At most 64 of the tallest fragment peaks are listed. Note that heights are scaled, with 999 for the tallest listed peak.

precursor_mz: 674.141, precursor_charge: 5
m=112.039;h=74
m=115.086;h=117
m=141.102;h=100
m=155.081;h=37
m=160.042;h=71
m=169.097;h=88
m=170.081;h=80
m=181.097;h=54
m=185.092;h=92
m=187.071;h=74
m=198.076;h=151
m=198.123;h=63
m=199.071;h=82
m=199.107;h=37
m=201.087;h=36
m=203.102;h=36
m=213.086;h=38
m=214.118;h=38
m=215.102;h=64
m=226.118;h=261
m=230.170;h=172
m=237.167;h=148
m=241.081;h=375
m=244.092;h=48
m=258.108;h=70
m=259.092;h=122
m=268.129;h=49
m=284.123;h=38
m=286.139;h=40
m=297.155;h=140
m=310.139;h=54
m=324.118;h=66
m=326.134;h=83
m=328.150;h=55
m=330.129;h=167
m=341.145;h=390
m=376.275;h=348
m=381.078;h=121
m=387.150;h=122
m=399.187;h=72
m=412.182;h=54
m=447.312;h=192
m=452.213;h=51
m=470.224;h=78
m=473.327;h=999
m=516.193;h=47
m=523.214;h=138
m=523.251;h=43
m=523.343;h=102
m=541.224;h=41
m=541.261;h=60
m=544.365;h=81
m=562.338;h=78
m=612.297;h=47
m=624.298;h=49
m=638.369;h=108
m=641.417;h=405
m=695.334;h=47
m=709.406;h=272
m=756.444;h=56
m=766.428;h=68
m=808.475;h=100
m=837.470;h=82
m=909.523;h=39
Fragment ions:
internal AAA	214.118
tag ion	230.170
y2^2	237.167
b2-H2O	241.081
internal EAG	258.108
b2	259.092
internal DPA	284.123
internal PQA	297.155
internal PTE-H2O	310.139
internal PTE	328.150
b3	330.129
internal PQD	341.145
y1	376.275
b4	387.150
internal APTE	399.187
internal APQD	412.182
internal PTEAA	470.224
y2	473.327
b5	516.193
internal PTEAAA	541.261
y3	544.365
internal PQAPTE	624.298
y4	641.417
y5	756.444
Sequences that fit:
1. [Acetyl]-SEAGEATTTTTTTLPQAPTEAAAAAPQDPAPK[TMT6plex] | 0.90
Elemental formula: C140[13C]4H233N36[15N]O55 | Monoisotopic mass: 3365.6677 Da | Bonds covered: 9 of 31 | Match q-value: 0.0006 | Organism: Homo sapiens | Order not fixed by the main ion series: S1-E2, A6-Q27

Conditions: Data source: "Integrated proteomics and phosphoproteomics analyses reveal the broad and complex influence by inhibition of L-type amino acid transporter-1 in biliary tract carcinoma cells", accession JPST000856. The origin of the sample is Homo sapiens. The sample: strain: KKU-213; material: biliary tract cancer cells; extract: whole proteome. Protein digestion was performed with trypsin. Instrument: Q Exactive.